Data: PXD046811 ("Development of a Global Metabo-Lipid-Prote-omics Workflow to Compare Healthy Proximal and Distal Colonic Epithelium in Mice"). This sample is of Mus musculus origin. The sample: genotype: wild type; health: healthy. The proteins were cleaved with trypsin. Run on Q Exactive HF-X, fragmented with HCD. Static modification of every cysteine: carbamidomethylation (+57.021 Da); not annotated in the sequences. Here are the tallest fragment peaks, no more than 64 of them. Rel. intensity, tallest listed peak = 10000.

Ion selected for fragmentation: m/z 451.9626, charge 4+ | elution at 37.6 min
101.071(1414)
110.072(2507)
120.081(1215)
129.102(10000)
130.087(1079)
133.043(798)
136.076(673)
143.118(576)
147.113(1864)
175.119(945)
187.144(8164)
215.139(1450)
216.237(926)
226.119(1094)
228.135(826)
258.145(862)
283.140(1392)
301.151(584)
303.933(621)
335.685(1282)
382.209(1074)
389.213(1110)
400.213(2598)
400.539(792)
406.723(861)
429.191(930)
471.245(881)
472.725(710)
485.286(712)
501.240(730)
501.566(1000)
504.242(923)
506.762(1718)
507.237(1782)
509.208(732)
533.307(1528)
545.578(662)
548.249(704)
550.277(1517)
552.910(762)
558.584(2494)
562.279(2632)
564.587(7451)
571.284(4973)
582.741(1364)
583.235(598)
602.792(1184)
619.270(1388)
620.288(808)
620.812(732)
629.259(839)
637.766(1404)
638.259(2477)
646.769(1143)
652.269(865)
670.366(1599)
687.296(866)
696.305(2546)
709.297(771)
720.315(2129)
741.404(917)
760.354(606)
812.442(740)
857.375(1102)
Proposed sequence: LGDKVQFCHTDDNQK (99%)
PTMs: only the fixed ones
Chemical formula: C75H117N23O27S
Mass error: +0.2 ppm
Backbone bonds with an ion: 13 of 14
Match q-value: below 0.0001
Protein: Desmocollin-2 (Dsc2, P55292)
Residues: 835-849
Species: Mus musculus
Precursor neutral mass: 1803.821 Da
Marked peaks: 101.071 is imm(Q) | 110.072 is imm(H) | 120.081 is imm(F) | 129.102 is y1-18 | 130.087 is y1-17 | 133.043 is imm(C(cam)) | 143.118 is a2 | 147.113 is y1 | 258.145 is a3 | 301.151 is GDK internal | 389.213 is y3 | 429.191 is y7(2+) | 504.242 is y4 | 507.237 is y12(3+) | 509.208 is y8(2+) | 545.578 is y13(3+) | 564.587 is y14(3+) | 582.741 is y9(2+) | 619.270 is y5 | 637.766 is y10-18(2+) | 638.259 is y10-17(2+) | 646.769 is y10(2+) | 687.296 is y11-18(2+) | 696.305 is y11(2+) | 720.315 is y6 | 760.354 is y12(2+) | 857.375 is y7
Probably mixed in: TIEAEAAHGTVTR/3 at m/z 452.57, with 175.119 is y1 | 215.139 is b2 | 533.307 is y5 | 670.366 is y6 | 741.404 is y7 | 812.442 is y8